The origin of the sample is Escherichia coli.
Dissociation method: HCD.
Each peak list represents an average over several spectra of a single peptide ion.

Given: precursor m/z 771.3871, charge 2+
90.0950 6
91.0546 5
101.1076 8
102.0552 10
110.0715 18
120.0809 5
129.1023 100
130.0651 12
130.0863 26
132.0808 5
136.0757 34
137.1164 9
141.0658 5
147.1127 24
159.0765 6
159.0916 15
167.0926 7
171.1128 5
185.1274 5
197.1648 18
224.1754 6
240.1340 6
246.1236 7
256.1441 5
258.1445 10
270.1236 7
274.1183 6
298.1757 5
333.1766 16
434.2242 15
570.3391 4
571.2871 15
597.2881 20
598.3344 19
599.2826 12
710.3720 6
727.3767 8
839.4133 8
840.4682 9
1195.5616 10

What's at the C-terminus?
It is lysine (K).

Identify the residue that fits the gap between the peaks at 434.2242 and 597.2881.
The step is 163.0639; tyrosine (Y) has residue mass 163.0633 and matches it.

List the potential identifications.
KISWM[Carbamidomethyl]EIYTGEK
Confidence: 95%
Other candidates: n/a

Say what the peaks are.
129.10 → y1-H2O
136.08 → Y immonium
130.09 → y1-NH3
147.11 → y1
597.29 → y5
333.18 → y3
434.22 → y4
159.09 → W immonium
258.14 → y2-H2O
102.06 → E immonium
839.41 → y7
101.11 → a1
224.18 → b2-H2O
710.37 → y6

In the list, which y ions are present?
y1, y3, y4, y5, y6 and y7.

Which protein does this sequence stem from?
Isocitrate dehydrogenase [NADP] (icd, P08200), residues 62 to 73.

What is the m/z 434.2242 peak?
m/z 434.2242, ion y4, the last 4 residues (TGEK), charge 1+.